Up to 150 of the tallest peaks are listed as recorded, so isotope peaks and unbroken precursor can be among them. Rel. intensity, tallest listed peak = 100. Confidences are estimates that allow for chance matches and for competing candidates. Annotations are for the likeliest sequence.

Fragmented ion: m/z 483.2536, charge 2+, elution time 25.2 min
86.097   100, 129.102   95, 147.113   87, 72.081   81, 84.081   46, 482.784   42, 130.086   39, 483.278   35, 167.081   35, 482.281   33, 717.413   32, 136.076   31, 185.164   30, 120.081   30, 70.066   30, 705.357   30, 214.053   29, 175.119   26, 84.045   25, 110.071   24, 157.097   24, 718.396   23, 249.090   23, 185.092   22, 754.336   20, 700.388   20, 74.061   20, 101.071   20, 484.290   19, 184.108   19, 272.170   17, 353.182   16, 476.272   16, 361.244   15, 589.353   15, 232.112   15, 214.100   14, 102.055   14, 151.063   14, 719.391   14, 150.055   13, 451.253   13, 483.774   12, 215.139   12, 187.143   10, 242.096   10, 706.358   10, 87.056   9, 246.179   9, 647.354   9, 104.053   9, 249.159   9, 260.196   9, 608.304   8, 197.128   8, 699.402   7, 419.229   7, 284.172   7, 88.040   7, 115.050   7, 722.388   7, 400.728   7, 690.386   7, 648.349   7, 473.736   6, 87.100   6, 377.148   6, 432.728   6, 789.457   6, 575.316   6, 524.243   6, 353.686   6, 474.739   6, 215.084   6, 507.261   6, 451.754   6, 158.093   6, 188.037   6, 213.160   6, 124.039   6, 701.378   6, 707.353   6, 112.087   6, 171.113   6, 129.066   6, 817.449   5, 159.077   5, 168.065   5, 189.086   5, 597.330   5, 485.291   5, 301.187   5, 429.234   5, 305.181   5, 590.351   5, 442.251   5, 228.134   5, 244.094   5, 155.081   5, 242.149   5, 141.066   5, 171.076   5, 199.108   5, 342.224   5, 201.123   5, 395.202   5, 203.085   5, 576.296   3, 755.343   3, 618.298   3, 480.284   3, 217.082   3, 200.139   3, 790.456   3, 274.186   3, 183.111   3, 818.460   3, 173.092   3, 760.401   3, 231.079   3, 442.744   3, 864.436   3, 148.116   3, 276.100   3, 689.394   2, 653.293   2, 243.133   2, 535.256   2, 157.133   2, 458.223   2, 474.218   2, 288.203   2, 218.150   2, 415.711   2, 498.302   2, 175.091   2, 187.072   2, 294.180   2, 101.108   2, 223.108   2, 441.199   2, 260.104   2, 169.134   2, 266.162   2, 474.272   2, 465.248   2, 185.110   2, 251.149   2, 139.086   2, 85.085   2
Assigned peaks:
m/z 74.061: a(1)
m/z 84.045: imm. Q-NH3
m/z 84.081: imm. K-NH3
m/z 85.085: imm. K-NH3 iso1
m/z 86.097: imm. L/I
m/z 87.100: imm. L/I iso1
m/z 88.040: imm. D
m/z 101.071: imm. Q
m/z 101.108: imm. K
m/z 104.053: imm. M
m/z 129.102: y(1)-H2O
m/z 130.086: y(1)-NH3
m/z 147.113: y(1)
m/z 148.116: y(1) iso1
m/z 185.092: b(2)-CH4SO
m/z 231.079: b(2)-H2O
m/z 249.090: b(2)
m/z 260.196: y(2)
m/z 361.244: y(3)
m/z 377.148: b(3)
m/z 400.728: y(7)-CH4SO²⁺
m/z 432.728: y(7)²⁺
m/z 451.253: prec-CH4SO²⁺
m/z 451.754: prec-CH4SO²⁺ iso1
m/z 458.223: int. QIDT
m/z 476.272: y(4)
m/z 589.353: y(5)
m/z 590.351: y(5) iso1
m/z 699.402: y(6)-H2O
m/z 700.388: y(6)-NH3
m/z 717.413: y(6)
Proposed peptide: TM[Oxidation]QIDTLK
Confidence: 99%
PTMs: oxidation on M2 | Chemical formula: C40H72N10O15S | Calculated mass: 964.4899 Da | Precursor mass error: +2.8 ppm | From protein: ATP synthase subunit b (100124008, A0A7M6UW33) | Position in protein: 129-136 | Measured neutral mass: 964.493 Da | Stretches of unproven order: none

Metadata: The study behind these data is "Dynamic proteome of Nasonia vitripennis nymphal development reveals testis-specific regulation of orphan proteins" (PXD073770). The sample was sourced from Nasonia vitripennis. Digestion was done with trypsin. MS used: Q Exactive HF.